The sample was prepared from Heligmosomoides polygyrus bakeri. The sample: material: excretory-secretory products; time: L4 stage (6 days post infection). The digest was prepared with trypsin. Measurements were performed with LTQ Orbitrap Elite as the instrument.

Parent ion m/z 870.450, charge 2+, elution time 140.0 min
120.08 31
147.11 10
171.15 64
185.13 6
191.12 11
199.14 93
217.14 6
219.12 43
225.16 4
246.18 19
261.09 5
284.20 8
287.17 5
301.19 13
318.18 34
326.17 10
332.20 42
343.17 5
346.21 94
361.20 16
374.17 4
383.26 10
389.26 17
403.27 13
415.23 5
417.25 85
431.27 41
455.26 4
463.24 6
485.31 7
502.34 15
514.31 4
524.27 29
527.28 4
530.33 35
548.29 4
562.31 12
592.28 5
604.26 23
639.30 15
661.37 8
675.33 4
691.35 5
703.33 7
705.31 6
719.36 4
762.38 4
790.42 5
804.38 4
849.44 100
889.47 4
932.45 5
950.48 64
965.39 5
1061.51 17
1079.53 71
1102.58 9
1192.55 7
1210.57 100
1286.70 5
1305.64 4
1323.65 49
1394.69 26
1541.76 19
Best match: VVFALMETPLDYDVK
Reliability: almost certain, 99%
Other contenders: none close
Mods: none; Cleavages seen: 11 of 14; From protein: Annexin (HPBE_LOCUS2782, A0A183F9D9); Precursor neutral mass: 1738.885 Da
Assignments:
120.08	imm(F)
147.11	y1
171.15	a2
191.12	int. FA-CO
199.14	b2
219.12	int. FA
261.09	int. ME
318.18	int. VFA
326.17	int. PLD
332.20	int. FAL
346.21	b3
361.20	y3
374.17	int. LME
389.26	a4
417.25	b4
431.27	int. VFAL
463.24	int. FALM
502.34	a5
524.27	y4
530.33	b5
604.26	int. PLDYD
639.30	y5
661.37	b6
703.33	int. PLDYDV
762.38	y13-H2O++
790.42	b7
849.44	y7
950.48	y8
1061.51	y9-H2O
1079.53	y9
1192.55	y10-H2O
1210.57	y10
1305.64	y11-H2O
1323.65	y11
1394.69	y12
1541.76	y13